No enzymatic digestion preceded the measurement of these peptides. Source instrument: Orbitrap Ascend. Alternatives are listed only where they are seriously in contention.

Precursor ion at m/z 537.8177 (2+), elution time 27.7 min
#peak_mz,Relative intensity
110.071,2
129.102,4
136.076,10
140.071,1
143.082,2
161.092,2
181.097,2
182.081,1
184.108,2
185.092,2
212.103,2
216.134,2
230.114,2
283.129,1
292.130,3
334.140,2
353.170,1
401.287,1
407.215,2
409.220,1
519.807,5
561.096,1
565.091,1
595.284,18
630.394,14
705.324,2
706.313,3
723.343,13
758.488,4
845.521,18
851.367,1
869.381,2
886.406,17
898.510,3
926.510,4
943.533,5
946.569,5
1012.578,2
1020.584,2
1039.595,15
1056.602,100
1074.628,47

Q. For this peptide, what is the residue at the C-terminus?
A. L/I, that is, leucine or isoleucine.

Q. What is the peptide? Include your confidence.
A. QTSKTQRLL
Match confidence: secure, 99%

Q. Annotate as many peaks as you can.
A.
ion	m/z
b2-H2O	212.103
b2	230.114
y3	401.287
b7-NH3++	407.215
y5	630.394
y6	758.488
y7	845.521
b8-NH3	926.510
b8	943.533
y8	946.569
parent	1074.628
Another precursor seems to contribute: STYQGERAY/2 at m/z 537.75, with y1 182.081, y3 409.220, y5 595.284, y6 723.343, y7 886.406